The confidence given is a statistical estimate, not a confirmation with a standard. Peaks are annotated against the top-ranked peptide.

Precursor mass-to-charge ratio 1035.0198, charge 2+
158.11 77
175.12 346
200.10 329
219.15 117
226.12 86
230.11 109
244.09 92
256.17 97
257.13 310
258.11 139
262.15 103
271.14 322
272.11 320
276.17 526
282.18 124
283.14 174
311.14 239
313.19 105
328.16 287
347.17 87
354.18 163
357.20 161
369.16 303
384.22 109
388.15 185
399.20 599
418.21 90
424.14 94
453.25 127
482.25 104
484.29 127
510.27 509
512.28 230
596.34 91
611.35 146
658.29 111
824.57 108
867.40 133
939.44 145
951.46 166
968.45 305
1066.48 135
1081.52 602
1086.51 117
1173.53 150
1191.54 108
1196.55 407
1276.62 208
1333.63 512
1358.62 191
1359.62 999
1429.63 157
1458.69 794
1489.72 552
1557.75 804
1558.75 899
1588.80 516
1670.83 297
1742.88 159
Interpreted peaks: y1 (175.12) | internal AQ (200.10) | internal AAI (256.17) | b3 (257.13) | internal AQA (271.14) | b4-NH3 (311.14) | b4 (328.16) | internal QAAI (384.22) | b5 (399.20) | a6 (484.29) | b6 (512.28) | b7 (611.35) | y7 (867.40) | y8 (968.45) | y9 (1081.52) | y10 (1196.55) | y11 (1359.62) | y12 (1458.69) | y13 (1557.75) | b15-NH3 (1558.75) | y14 (1670.83)
Peptide call: GAQAAIVVYDITN(deam)Q(deam)ETFAR - 0.85
Modified residues: deamidation on N13 and deamidation on Q14 | Molecular formula: C91H141N23O32 | Theoretical neutral mass: 2068.0113 Da | Explained intensity: 54% | Precursor neutral mass: 2068.025 Da

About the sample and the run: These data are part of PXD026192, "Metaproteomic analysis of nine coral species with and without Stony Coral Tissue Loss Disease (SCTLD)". Coral skeleton with tissue was lysed in 5% SDS by brushing and tip sonication, then reduced (DTT), alkylated (CAA) and trypsin-digested on micro S-traps; label-free bottom-up LC-MS/MS on an Orbitrap Fusion Lumos. The sample: organism: Pseudodiploria clivosa; material: coral nubbin (tissue with skeleton). Proteolysis: trypsin. Measurements were performed with Orbitrap Fusion Lumos as the instrument.